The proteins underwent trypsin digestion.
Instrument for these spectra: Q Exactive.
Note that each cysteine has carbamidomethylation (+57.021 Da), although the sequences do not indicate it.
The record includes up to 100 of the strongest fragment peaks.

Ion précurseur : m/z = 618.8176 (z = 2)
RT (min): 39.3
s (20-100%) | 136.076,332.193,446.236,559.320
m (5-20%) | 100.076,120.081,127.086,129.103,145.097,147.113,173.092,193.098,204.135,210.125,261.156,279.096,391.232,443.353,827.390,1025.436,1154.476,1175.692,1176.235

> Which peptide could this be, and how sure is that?
#1 ATYDNIINAGGK [99%]

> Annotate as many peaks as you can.
129.103 is y1-H2O, 136.076 is immonium Y, 145.097 is a2, 147.113 is y1, 173.092 is b2, 204.135 is y2, 261.156 is y3, 279.096 is int. YD, 332.193 is y4, 446.236 is y5, 559.320 is y6

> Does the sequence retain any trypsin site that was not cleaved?
It has none.

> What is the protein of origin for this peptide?
Uncharacterized protein (HMPREF9195_00888, A0AA87NR89, Treponema medium), residues 696 to 707.